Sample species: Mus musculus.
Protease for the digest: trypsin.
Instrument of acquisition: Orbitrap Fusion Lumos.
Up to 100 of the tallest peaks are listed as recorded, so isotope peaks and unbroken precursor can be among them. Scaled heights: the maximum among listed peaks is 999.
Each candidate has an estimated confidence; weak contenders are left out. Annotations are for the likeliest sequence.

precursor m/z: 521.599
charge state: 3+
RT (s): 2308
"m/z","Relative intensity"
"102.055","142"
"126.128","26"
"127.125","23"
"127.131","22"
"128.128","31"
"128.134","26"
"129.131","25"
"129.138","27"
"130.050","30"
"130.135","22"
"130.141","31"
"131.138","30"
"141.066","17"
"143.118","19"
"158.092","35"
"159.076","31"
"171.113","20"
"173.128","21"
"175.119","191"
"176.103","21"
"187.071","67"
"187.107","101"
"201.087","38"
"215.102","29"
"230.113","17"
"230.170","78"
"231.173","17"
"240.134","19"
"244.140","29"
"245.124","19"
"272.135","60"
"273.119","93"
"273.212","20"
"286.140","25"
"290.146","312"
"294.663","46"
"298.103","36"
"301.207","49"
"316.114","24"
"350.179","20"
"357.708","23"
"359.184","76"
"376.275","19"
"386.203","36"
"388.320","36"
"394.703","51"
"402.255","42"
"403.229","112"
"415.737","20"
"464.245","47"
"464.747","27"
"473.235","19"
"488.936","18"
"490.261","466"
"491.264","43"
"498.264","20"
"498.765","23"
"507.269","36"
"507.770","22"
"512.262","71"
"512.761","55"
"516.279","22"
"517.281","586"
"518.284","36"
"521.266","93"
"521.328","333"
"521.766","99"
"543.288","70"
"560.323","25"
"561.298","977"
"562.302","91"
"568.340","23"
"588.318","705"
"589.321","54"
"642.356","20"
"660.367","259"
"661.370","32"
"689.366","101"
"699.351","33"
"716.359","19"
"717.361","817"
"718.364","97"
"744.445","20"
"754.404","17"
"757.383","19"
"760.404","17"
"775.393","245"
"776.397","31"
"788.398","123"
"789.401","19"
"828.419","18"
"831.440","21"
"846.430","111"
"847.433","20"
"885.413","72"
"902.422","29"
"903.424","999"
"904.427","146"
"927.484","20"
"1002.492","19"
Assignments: 175.119 y1+ +R, 290.146 y2+ +N[Deamidated], 403.229 y3+ +L, 490.261 y4+ +S, 561.298 y5+ +A, 660.367 y6+ +V, 775.393 y7+ +D, 846.430 y8+ +A, 301.207 b1+ +[TMT6plex]-A, 402.255 b2+ +T, 517.281 b3+ +D, 588.318 b4+ +A, 717.361 b5+ +E, 788.398 b6+ +A, 903.424 b7+ +D, 1002.492 b8+ +V, 158.092 y1-NH3+, 272.135 y2-H2O+, 273.119 y2-NH3+, 386.203 y3-NH3+, 473.235 y4-NH3+, 543.288 y5-H2O+, 642.356 y6-H2O+, 757.383 y7-H2O+, 828.419 y8-H2O+, 699.351 b5-H2O+, 885.413 b7-H2O+, 273.212 a1+, 560.323 a4+, 689.366 a5+, 760.404 a6+, 141.066 internal-AS-H2O, 143.118 internal-VA-CO, 159.076 internal-AS, 171.113 internal-VA, 187.071 internal-DA, 187.107 internal-DV-CO, 201.087 internal-AE, 215.102 internal-DV, 286.140 internal-ADV, 298.103 internal-DAE-H2O, 316.114 internal-DAE, 102.055 E immonium, 230.170 intact tag, 126.128 reporter ion, 127.125 reporter ion, 127.131 reporter ion, 128.128 reporter ion, 128.134 reporter ion, 129.131 reporter ion, 129.138 reporter ion, 130.135 reporter ion, 130.141 reporter ion, 131.138 reporter ion, 231.173 intact tag 13C, 491.264 y4+ 13C, 518.284 b3+ 13C, 562.302 y5+ 13C, 589.321 b4+ 13C, 661.370 y6+ 13C, 718.364 b5+ 13C, 776.397 y7+ 13C, 789.401 b6+ 13C, 847.433 y8+ 13C, 904.427 b7+ 13C
Candidate peptides:
* [TMT6plex]-ATDAEADVASLN[Deamidated]R (prob. 99%)
Modified residues: a TMT 6/10/11-plex tag on the N-terminus and deamidation on N12 | Elemental formula: C61[13C]4H108N17[15N]O26 | Bonds covered: 12 of 12 | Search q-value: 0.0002 | Measured neutral mass: 1561.775 Da